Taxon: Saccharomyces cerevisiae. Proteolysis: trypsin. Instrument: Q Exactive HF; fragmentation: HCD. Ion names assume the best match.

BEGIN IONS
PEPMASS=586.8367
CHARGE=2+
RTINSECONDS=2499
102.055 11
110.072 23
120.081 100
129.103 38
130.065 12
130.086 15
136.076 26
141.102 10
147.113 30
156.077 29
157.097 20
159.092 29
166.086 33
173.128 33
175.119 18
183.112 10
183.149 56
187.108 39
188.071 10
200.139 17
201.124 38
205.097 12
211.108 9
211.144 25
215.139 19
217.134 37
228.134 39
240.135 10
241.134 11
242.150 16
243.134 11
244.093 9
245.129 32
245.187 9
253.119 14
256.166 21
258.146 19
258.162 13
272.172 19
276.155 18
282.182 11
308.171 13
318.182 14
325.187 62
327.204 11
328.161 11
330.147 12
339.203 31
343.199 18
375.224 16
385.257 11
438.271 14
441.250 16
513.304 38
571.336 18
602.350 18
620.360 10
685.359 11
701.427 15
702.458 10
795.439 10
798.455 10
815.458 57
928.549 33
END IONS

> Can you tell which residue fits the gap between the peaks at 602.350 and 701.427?
The interval measures 99.077 and matches valine (V), residue mass 99.068.

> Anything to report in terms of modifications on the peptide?
No.

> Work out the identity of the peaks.
ion	m/z
y1+ +K	147.113
y2+ +E	276.155
y3+ +V	375.224
y5+ +NI	602.350
y6+ +V	701.427
y7+ +N	815.458
y8+ +I	928.549
y9++ +P	513.304
b2+ +FP	245.129
b6+	685.359
b7+ +I	798.455
y1-H2O+	129.103
y1-NH3+	130.086
y2-H2O+	258.146
a2+	217.134
internal-PIN	325.187
internal-INV	327.204
internal-NVN	328.161
immonium E	102.055
immonium F	120.081

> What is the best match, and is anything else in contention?
  FPINVNIVEK - confident

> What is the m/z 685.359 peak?
The peak at m/z 685.359 is b6+: the first 6 residues (FPINVN), charge 1+.

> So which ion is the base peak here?
It is immonium F at m/z 120.081: the immonium ion of phenylalanine.

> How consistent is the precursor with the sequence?
The deviation from the calculated m/z of 586.8373 is -1.1 ppm.

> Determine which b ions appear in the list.
b2, b6 and b7.